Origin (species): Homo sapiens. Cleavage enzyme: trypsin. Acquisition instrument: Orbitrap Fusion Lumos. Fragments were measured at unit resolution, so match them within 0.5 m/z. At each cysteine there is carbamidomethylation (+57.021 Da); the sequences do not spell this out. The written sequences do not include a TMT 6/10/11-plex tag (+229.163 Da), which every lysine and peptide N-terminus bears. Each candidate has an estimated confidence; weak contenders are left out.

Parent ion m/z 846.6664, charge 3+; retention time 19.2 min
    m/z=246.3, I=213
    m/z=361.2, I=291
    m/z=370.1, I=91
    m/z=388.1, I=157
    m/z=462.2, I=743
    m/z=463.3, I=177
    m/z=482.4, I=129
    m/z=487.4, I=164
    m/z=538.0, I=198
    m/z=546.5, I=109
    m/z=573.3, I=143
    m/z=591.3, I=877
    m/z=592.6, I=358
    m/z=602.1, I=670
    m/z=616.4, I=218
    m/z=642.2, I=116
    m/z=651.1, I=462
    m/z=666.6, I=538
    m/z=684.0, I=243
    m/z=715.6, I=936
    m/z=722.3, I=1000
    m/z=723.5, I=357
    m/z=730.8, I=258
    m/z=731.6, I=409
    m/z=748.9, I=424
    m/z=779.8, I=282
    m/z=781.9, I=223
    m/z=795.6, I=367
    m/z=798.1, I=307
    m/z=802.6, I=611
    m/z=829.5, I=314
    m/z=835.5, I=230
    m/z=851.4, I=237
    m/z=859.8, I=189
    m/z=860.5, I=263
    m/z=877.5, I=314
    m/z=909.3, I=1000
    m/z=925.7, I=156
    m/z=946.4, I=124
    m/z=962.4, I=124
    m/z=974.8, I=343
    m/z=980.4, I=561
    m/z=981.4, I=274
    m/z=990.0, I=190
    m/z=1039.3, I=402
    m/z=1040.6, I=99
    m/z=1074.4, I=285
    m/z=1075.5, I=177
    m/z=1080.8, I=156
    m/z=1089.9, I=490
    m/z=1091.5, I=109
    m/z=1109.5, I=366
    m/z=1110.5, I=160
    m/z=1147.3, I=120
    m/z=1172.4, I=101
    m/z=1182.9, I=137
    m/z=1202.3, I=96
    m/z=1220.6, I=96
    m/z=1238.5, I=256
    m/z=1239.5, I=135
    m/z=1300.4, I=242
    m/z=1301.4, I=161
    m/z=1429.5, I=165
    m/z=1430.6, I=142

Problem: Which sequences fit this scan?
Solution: QEEM(ox)NS(ph)QQEEEEMETDAR
Match confidence: confident
Other candidates: none

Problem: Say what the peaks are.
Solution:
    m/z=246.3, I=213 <y2>
    m/z=361.2, I=291 <y3>
    m/z=370.1, I=91 <?>
    m/z=388.1, I=157 <?>
    m/z=462.2, I=743 <y4>
    m/z=463.3, I=177 <y4 iso1>
    m/z=482.4, I=129 <?>
    m/z=487.4, I=164 <b2>
    m/z=538.0, I=198 <?>
    m/z=546.5, I=109 <y9-18(2+)>
    m/z=573.3, I=143 <y5-18>
    m/z=591.3, I=877 <y5>
    m/z=592.6, I=358 <?>
    m/z=602.1, I=670 <?>
    m/z=616.4, I=218 <b3>
    m/z=642.2, I=116 <?>
    m/z=651.1, I=462 <?>
    m/z=666.6, I=538 <b9-98(2+)>
    m/z=684.0, I=243 <y11(2+)>
    m/z=715.6, I=936 <b9(2+)>
    m/z=722.3, I=1000 <y6>
    m/z=723.5, I=357 <y6 iso1>
    m/z=730.8, I=258 <b10-98(2+)>
    m/z=731.6, I=409 <?>
    m/z=748.9, I=424 <?>
    m/z=779.8, I=282 <b10(2+)>
    m/z=781.9, I=223 <?>
    m/z=795.6, I=367 <b11-98(2+)>
    m/z=798.1, I=307 <?>
    m/z=802.6, I=611 <?>
    m/z=829.5, I=314 <?>
    m/z=835.5, I=230 <b11-18(2+)>
    m/z=851.4, I=237 <y7>
    m/z=859.8, I=189 <b12-98(2+)>
    m/z=860.5, I=263 <?>
    m/z=877.5, I=314 <b5>
    m/z=909.3, I=1000 <b12(2+)>
    m/z=925.7, I=156 <b13-98(2+)>
    m/z=946.4, I=124 <b6-98>
    m/z=962.4, I=124 <?>
    m/z=974.8, I=343 <b13(2+)>
    m/z=980.4, I=561 <y8>
    m/z=981.4, I=274 <y8 iso1>
    m/z=990.0, I=190 <b14-98(2+)>
    m/z=1039.3, I=402 <b14(2+)>
    m/z=1040.6, I=99 <b15-98(2+)>
    m/z=1074.4, I=285 <b7-98>
    m/z=1075.5, I=177 <b7-98 iso1>
    m/z=1080.8, I=156 <?>
    m/z=1089.9, I=490 <b15(2+)>
    m/z=1091.5, I=109 <?>
    m/z=1109.5, I=366 <y9>
    m/z=1110.5, I=160 <y9 iso1>
    m/z=1147.3, I=120 <b16(2+)>
    m/z=1172.4, I=101 <b7>
    m/z=1182.9, I=137 <b17(2+)>
    m/z=1202.3, I=96 <?>
    m/z=1220.6, I=96 <?>
    m/z=1238.5, I=256 <y10>
    m/z=1239.5, I=135 <y10 iso1>
    m/z=1300.4, I=242 <b8>
    m/z=1301.4, I=161 <b8 iso1>
    m/z=1429.5, I=165 <b9>
    m/z=1430.6, I=142 <b9 iso1>

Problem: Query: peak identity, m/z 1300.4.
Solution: Assignment for m/z 1300.4: b8, i.e. the first 8 residues (QEEMNSQQ), charge 1+.

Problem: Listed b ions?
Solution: b2, b3, b5, b7, b8, b9, b10, b12, b13, b14, b15, b16 and b17.